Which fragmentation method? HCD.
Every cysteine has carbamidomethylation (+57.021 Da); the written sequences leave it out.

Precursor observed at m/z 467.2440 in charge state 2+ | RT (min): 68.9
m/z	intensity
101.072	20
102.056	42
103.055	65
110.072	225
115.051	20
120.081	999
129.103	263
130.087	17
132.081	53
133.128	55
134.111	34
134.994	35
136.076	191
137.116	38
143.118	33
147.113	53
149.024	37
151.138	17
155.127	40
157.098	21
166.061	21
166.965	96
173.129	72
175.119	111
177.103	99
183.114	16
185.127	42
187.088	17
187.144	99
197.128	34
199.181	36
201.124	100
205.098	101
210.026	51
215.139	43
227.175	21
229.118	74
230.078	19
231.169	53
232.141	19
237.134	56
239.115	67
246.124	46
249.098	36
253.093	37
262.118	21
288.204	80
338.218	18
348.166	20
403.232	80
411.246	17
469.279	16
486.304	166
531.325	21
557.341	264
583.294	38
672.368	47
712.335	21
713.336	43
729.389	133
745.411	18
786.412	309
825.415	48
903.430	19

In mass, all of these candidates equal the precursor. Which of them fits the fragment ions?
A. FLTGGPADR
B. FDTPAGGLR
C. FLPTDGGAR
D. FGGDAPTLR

FGGDAPTLR, choice D.

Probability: 99%
Peak identities:
| m/z | ion |
|---|---|
| 120.081 | immonium F |
| 786.412 | y8 |
| 557.341 | y5 |
| 486.304 | y4 |
| 729.389 | y7 |
| 175.119 | y1 |
| 205.098 | b2 |
| 177.103 | a2 |
| 187.144 | internal-TL-28 |
| 288.204 | y2 |
| 672.368 | y6 |
| 215.139 | internal-TL |
| 197.128 | internal-TL-18 |
| 262.118 | b3 |
| 115.051 | internal-GG |
| 230.078 | internal-GGD |
| 187.088 | b2-18 |
| 469.279 | y4-17 |